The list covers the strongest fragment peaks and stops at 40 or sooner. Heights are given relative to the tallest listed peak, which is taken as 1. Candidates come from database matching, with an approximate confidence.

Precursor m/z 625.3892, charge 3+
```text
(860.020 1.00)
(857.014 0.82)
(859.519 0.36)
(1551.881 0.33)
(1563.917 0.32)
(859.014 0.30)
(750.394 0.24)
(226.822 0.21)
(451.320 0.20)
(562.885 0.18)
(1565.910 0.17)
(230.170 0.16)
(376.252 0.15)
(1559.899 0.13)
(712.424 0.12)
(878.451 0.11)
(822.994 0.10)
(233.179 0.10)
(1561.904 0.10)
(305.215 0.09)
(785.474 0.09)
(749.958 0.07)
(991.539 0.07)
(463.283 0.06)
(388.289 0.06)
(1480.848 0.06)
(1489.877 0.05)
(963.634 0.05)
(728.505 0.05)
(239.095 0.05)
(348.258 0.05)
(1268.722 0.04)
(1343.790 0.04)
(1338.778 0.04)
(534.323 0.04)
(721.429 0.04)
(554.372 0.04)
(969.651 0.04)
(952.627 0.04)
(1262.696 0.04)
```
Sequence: [+304.2071]-ASATDQLK[+304.2071]K[+304.2071]
Chance of being right: 0.99
Could also be: none close
Calculated mass: 1873.1454 Da
Mass error: +0.2 ppm
Share of listed intensity explained: 23%
Bonds covered: 7 of 8
Neutral mass: 1873.146 Da
Stretches of unproven order: T4-D5
Peak assignments:
ion	m/z
b5	750.39
y1	451.32
y4(2+)	562.89
b1	376.25
b8(2+)	712.42
b6	878.45
whole tag	305.22
y8(2+)	749.96
b7	991.54
b2	463.28
a1	348.26
b3	534.32
y4-17(2+)	554.37

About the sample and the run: Protease: trypsin. The peptides were measured on Orbitrap Fusion Lumos.